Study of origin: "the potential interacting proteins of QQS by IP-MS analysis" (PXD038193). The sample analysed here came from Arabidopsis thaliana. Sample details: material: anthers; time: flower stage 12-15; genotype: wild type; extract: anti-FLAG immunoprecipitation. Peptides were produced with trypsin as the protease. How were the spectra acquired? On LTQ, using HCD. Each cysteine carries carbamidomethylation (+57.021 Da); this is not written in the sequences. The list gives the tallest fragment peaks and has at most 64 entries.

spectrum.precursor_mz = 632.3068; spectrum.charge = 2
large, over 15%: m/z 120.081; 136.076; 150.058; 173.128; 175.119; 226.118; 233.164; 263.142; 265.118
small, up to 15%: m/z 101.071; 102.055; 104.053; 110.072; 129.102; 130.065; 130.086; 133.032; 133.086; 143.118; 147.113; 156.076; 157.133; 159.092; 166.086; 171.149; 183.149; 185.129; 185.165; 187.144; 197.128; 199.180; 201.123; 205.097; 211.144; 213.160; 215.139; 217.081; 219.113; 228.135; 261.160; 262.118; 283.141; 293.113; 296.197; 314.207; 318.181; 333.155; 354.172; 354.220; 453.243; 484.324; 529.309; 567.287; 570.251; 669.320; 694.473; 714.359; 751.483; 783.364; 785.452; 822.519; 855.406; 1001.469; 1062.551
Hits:
- TDPQGAVNFALM 90%
Mods: none
Elemental formula: C55H86N14O18S
Theoretical neutral mass: 1262.5965 Da
Precursor error: +2.0 ppm
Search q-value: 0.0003
Assignments: 150.058 = y1 +M; 263.142 = y2 +L; 217.081 = b2 +TD; 570.251 = b6; 669.320 = b7 +V; 783.364 = b8 +N; 1001.469 = b10 +FA; 228.135 = int(GAV); 283.141 = int(PQG); 333.155 = int(NFA); 453.243 = int(PQGAV); 567.287 = int(PQGAVN); 101.071 = imm. Q; 104.053 = imm. M; 120.081 = imm. F